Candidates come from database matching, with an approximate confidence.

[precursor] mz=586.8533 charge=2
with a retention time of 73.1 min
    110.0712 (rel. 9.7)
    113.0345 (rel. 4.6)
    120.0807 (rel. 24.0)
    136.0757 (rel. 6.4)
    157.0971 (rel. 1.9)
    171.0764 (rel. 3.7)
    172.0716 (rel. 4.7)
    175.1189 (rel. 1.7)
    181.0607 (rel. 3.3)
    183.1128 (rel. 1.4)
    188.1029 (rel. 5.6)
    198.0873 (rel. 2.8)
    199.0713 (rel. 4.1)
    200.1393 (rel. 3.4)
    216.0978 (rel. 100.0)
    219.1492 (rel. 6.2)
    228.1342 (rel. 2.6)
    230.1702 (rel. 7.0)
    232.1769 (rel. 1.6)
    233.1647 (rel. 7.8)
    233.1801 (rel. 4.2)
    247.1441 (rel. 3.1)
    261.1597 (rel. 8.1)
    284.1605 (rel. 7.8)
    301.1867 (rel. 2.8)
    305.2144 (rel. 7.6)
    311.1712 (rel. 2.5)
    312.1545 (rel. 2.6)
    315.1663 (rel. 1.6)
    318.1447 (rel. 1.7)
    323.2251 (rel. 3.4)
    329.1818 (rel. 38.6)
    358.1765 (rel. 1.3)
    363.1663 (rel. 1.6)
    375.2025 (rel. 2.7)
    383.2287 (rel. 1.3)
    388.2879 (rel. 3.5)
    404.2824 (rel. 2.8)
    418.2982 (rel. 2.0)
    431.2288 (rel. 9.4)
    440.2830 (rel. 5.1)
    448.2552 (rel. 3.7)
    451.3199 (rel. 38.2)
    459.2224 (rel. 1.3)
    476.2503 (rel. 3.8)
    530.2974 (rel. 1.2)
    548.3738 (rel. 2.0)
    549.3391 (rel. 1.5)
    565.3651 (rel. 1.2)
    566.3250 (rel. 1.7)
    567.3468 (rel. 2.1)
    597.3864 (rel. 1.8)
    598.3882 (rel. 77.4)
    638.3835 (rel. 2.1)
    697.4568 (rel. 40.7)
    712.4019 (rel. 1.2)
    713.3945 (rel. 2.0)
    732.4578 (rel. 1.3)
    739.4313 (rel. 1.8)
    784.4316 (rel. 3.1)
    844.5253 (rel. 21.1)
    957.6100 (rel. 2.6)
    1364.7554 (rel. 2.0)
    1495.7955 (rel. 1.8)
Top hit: TNLFVFK(+304.21), probability 0.95
Molecular formula: C51[13C]7H90N10[15N]2O13 | Error: -0.5 ppm | Bond coverage: 5 of 6 | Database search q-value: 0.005 | Order not shown by the fragments: T1-N2
Matched peaks: b2 216.0978 | y2 598.3882 | y3 697.4568 | b3 329.1818 | y1 451.3199 | immonium F 120.0807 | y4 844.5253 | internal LF 261.1597 | internal LF-28 233.1647 | cleaved tag 305.2144 | internal FV-28 219.1492 | a2 188.1029 | b2-17 199.0713 | b4 476.2503 | a4 448.2552 | internal NL-28 200.1393 | internal FV 247.1441 | a3 301.1867 | b2-18 198.0873 | internal NLF 375.2025 | internal NL 228.1342 | b3-17 312.1545 | y5 957.6100 | b3-18 311.1712 | b4-17 459.2224

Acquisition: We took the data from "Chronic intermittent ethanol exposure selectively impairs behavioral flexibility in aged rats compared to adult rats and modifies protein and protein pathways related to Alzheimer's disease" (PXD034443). The sample was taken from Rattus norvegicus. The protease used was trypsin. What were the spectra measured on? Q Exactive HF.